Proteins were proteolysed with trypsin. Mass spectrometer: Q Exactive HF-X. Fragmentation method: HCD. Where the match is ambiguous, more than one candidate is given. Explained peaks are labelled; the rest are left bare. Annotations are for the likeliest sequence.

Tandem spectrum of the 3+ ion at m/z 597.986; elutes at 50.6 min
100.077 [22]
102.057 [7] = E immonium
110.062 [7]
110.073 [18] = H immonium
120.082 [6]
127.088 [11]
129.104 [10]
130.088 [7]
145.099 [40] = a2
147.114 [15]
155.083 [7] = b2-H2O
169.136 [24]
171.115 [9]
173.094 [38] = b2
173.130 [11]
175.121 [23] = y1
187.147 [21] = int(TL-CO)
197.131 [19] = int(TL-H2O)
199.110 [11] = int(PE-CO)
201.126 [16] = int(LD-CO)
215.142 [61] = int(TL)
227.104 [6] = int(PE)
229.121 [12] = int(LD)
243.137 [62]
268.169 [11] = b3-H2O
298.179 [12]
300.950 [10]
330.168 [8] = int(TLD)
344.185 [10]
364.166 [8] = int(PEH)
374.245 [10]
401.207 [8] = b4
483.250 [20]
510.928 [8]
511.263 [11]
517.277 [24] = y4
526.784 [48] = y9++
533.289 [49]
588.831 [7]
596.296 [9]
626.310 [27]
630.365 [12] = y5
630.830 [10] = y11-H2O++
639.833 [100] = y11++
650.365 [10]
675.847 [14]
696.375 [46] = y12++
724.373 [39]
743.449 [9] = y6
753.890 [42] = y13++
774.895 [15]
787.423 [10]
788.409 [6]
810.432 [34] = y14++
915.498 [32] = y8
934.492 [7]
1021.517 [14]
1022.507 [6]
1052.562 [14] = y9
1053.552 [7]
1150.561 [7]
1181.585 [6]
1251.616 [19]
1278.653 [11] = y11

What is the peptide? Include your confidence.
* ATLDLPEHGDIINIDR (confident, 99%)
Probably mixed in: LETPVTESFHFEGGIK, charge 3, m/z 597.64; its peaks: y1 (147.11), b2 (243.14), b3 (344.19), y4 (374.25), y7 (787.42), y8 (934.49), y9 (1021.52), y10 (1150.56), y11 (1251.62)